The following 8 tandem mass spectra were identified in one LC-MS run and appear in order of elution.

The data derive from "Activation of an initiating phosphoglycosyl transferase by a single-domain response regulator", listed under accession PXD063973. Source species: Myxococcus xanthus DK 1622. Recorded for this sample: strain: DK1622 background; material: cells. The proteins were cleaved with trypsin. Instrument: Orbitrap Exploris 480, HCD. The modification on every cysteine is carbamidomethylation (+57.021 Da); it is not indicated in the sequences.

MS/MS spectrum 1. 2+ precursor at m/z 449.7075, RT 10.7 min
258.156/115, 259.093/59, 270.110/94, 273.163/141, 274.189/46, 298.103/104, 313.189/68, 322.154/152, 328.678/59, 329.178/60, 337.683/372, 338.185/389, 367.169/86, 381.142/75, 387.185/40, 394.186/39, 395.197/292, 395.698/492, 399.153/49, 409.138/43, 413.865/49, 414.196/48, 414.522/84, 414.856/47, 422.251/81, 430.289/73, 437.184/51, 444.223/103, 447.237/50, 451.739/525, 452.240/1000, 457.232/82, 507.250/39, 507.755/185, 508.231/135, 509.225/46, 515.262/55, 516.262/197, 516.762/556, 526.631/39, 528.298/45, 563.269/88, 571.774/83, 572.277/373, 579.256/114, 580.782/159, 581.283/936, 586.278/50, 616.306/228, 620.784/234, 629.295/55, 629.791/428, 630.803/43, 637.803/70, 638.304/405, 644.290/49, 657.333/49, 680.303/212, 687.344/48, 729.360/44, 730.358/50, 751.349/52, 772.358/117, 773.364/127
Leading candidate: FATAADM[Oxidation]R
Assignment confidence: highly likely
PTMs: oxidation on M7; Molecular formula: C37H59N11O13S; Calculated monoisotopic mass: 897.4015 Da; From protein: Serine/threonine protein kinase (MXAN_1892, Q1DB36); Organism: Myxococcus xanthus
Ions assigned:
* 258.156 = y2-CH4SO
* 322.154 = y2
* 367.169 = y7-H2O^2+
* 437.184 = y3
* 444.223 = b5-H2O
* 579.256 = y5
* 616.306 = y6-CH4SO
* 680.303 = y6
* 687.344 = y7-CH4SO
* 751.349 = y7

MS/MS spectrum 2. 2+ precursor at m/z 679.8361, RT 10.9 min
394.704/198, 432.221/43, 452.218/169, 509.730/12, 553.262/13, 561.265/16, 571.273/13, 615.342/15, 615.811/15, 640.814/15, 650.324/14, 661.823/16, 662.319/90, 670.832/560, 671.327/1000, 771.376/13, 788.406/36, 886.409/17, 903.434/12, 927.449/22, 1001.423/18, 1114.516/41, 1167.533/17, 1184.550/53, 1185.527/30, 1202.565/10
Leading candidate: QVLDDAREGAER
Assignment confidence: almost certain
PTMs: none; Molecular formula: C54H91N19O22; Calculated monoisotopic mass: 1357.6586 Da; From protein: histidine kinase (MXAN_0612, Q1DEP3); Organism: Myxococcus xanthus
Ions assigned:
* 394.704 = y7^2+
* 432.221 = y4
* 452.218 = y8^2+
* 509.730 = y9^2+
* 553.262 = b5-H2O
* 561.265 = y5
* 571.273 = b5
* 615.811 = y11^2+
* 670.832 = precursor-H2O^2+
* 671.327 = precursor-NH3^2+
* 771.376 = y7-NH3
* 788.406 = y7
* 886.409 = y8-NH3
* 903.434 = y8
* 927.449 = b8
* 1001.423 = y9-NH3
* 1114.516 = y10-NH3
* 1167.533 = b11-NH3
* 1184.550 = b11

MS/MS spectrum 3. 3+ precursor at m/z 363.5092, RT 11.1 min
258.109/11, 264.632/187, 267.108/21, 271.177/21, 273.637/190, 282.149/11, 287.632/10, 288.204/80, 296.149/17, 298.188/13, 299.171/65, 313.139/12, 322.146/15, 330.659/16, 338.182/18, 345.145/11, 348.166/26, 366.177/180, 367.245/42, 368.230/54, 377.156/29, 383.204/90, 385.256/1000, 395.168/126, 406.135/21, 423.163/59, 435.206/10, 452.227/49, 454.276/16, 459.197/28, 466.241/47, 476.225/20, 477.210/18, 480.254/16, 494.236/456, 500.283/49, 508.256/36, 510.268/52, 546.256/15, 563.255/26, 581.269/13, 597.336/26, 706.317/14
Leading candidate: HAADLENYR
Assignment confidence: highly likely
PTMs: none; Molecular formula: C46H69N15O16; Calculated monoisotopic mass: 1087.5047 Da; From protein: Protein GrpE (grpE, P95333); Organism: Myxococcus xanthus
Ions assigned:
* 338.182 = y2
* 377.156 = b4-H2O
* 395.168 = b4
* 435.206 = y3-NH3
* 452.227 = y3
* 476.225 = y8^2+
* 480.254 = a5
* 508.256 = b5
* 563.255 = y4-H2O
* 581.269 = y4
Likely interfering peptide: VHEQPDPLR (3+), giving y2 288.204, b3 366.177, y3 385.256, b4 494.236, y4 500.283, y5 597.336, b6 706.317

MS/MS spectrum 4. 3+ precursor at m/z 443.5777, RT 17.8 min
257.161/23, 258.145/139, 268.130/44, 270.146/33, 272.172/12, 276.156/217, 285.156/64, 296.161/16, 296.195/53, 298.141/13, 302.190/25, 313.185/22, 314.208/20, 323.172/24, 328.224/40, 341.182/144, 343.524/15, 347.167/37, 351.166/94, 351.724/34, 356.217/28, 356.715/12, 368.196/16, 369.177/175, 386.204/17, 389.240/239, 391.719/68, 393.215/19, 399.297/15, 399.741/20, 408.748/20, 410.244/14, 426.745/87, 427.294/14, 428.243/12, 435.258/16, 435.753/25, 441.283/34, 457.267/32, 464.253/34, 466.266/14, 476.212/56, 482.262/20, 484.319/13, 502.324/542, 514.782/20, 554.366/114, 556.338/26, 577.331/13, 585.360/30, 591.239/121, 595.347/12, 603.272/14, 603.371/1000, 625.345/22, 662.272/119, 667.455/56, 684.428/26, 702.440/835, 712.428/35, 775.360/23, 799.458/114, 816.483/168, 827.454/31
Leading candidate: KLQALLADEDGR
Assignment confidence: highly likely
PTMs: none; Molecular formula: C56H97N17O20; Calculated monoisotopic mass: 1327.7096 Da; From protein: Type VI secretion system-associated protein (MXAN_4807, Q1D305); Organism: Myxococcus xanthus
Ions assigned:
* 347.167 = y3
* 441.283 = b4
* 476.212 = y4
* 554.366 = b5
* 591.239 = y5
* 662.272 = y6
* 667.455 = b6
* 775.360 = y7
Likely interfering peptide: ANVTLLEK (2+), giving y2 276.156, b3 285.156, b4 386.204, y3 389.240, y4 502.324, y5 603.371, y6 702.440, y7 816.483

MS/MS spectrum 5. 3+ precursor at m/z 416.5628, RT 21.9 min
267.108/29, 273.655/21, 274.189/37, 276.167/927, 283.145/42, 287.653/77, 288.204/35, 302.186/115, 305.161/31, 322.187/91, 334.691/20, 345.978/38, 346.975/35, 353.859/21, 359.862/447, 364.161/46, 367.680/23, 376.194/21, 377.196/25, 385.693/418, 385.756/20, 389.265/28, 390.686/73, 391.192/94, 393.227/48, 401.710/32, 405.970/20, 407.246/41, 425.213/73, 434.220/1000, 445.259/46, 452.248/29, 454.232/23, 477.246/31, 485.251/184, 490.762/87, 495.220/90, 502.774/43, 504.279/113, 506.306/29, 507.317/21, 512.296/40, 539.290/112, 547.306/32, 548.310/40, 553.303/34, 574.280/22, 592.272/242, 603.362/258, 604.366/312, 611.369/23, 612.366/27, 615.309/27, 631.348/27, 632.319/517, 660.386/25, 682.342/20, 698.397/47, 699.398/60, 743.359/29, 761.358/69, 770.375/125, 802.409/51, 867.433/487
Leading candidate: GLPLPHELDTR
Assignment confidence: almost certain
PTMs: none; Molecular formula: C55H90N16O17; Calculated monoisotopic mass: 1246.6670 Da; From protein: Uncharacterized protein (MXAN_5190, Q1D1Y0); Organism: Myxococcus xanthus
Ions assigned:
* 267.108 = internal HE
* 276.167 = y2
* 359.862 = y9^3+
* 364.161 = internal PHE
* 385.693 = y6^2+
* 391.192 = y3
* 425.213 = y7-H2O^2+
* 434.220 = y7^2+
* 445.259 = internal PLPH
* 477.246 = internal LPHE
* 490.762 = y8^2+
* 495.220 = internal HELD
* 504.279 = y4
* 539.290 = y9^2+
* 592.272 = internal PHELD
* 615.309 = y5-H2O
* 770.375 = y6
* 867.433 = y7

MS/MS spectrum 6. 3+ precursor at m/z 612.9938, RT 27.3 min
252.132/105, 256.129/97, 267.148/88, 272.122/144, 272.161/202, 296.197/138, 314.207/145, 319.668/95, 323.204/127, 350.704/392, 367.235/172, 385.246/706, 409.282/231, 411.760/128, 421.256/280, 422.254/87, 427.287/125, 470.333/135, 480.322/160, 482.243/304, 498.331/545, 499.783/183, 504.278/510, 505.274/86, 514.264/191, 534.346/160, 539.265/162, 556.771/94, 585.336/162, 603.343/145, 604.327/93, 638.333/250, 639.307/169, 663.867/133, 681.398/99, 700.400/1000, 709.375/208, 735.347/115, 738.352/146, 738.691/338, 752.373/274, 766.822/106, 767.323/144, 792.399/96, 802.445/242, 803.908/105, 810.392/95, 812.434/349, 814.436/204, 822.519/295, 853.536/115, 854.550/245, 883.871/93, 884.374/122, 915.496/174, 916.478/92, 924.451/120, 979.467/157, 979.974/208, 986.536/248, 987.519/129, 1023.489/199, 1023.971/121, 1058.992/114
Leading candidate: VNPPACLVATNPVTLDR
Assignment confidence: almost certain
PTMs: only the fixed ones; Molecular formula: C79H133N23O25S; Calculated monoisotopic mass: 1835.9564 Da; From protein: Uncharacterized protein (MXAN_5047, Q1D2C1); Organism: Myxococcus xanthus
Ions assigned:
* 272.161 = internal VAT
* 296.197 = internal VTL-H2O
* 314.207 = internal VTL
* 350.704 = y6^2+
* 385.246 = internal LVAT
* 504.278 = y4
* 539.265 = internal PPACL
* 585.336 = y5-H2O
* 603.343 = y5
* 638.333 = internal PPACLV
* 700.400 = y6
* 735.347 = b7-NH3
* 752.373 = b7
* 803.908 = y15-NH3^2+
* 812.434 = y15^2+
* 814.436 = y7
* 915.496 = y8
* 986.536 = y9

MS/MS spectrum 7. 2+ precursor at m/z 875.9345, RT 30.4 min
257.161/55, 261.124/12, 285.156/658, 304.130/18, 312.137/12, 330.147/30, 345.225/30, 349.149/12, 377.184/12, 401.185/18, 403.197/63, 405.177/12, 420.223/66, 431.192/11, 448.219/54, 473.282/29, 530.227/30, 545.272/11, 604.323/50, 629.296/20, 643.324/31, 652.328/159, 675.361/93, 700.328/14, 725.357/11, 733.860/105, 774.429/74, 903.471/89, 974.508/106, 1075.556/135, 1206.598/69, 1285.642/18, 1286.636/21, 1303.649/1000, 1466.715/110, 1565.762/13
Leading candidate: ANVYPMTAEVAMQLGR
Assignment confidence: almost certain
PTMs: none; Molecular formula: C75H123N21O23S2; Calculated monoisotopic mass: 1749.8542 Da; From protein: Phosphoglucosamine mutase (glmM, Q1D498); Organism: Myxococcus xanthus
Ions assigned:
* 257.161 = a3
* 261.124 = internal YP
* 285.156 = b3
* 304.130 = internal MTA
* 312.137 = internal PMT-H2O
* 330.147 = internal PMT
* 345.225 = y3
* 377.184 = internal NVY
* 401.185 = internal PMTA
* 420.223 = a4
* 431.192 = b4-NH3
* 448.219 = b4
* 473.282 = y4
* 530.227 = internal PMTAE
* 545.272 = b5
* 604.323 = y5
* 629.296 = internal PMTAEV
* 643.324 = y12-H2O^2+
* 652.328 = y12^2+
* 675.361 = y6
* 733.860 = y13^2+
* 774.429 = y7
* 903.471 = y8
* 974.508 = y9
* 1075.556 = y10
* 1206.598 = y11
* 1285.642 = y12-H2O
* 1286.636 = y12-H2O isotope
* 1303.649 = y12
* 1466.715 = y13

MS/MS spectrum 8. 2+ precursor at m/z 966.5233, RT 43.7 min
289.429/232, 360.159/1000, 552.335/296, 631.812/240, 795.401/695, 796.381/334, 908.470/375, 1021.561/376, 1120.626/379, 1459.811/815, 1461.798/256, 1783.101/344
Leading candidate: LMDLPLEVILPFSSTEK
Assignment confidence: highly likely
PTMs: none; Molecular formula: C89H146N18O27S; Calculated monoisotopic mass: 1931.0326 Da; From protein: Probable GTP-binding protein EngB (engB, Q1D7Z0); Organism: Myxococcus xanthus
Ions assigned:
* 360.159 = b3
* 908.470 = y8
* 1021.561 = y9
* 1120.626 = y10
* 1459.811 = y13